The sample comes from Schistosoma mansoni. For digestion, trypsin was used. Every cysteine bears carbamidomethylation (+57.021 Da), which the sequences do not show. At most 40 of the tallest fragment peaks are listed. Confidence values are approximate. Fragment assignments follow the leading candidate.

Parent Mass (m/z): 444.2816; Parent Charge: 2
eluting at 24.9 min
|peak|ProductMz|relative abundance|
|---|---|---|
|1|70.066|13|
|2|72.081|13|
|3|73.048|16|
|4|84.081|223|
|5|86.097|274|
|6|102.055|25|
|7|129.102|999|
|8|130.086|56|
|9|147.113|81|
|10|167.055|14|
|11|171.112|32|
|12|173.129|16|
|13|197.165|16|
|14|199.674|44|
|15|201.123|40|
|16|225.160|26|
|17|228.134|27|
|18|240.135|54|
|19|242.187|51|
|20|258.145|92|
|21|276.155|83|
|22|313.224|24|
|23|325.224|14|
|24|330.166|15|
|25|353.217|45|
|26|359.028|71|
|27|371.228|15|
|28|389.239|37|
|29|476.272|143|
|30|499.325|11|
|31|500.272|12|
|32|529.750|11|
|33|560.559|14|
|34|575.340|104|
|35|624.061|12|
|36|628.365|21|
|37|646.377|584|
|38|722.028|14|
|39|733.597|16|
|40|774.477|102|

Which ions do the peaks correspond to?
147.113 is y1 +K, 276.155 is y2 +E, 389.239 is y3 +L, 476.272 is y4 +S, 575.340 is y5 +V, 646.377 is y6 +A, 774.477 is y7 +K, 242.187 is b2 +LK, 313.224 is b3 +A, 499.325 is b5 +VS, 371.228 is b7^2 +LE, 129.102 is y1-18, 130.086 is y1-17, 258.145 is y2-18, 628.365 is y6-18, 225.160 is b2-17, 171.112 is internal AV, 173.129 is internal SL-28, 201.123 is internal SL, 330.166 is internal SLE, 72.081 is immonium V, 84.081 is immonium K-17, 86.097 is immonium L/I, 102.055 is immonium E

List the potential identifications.
1. LKAVSLEK (99%)

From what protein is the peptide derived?
Paramyosin (P06198), residues 325 to 332; number of other genes with the same peptide: 1.

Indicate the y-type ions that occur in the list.
y1, y2, y3, y4, y5, y6 and y7.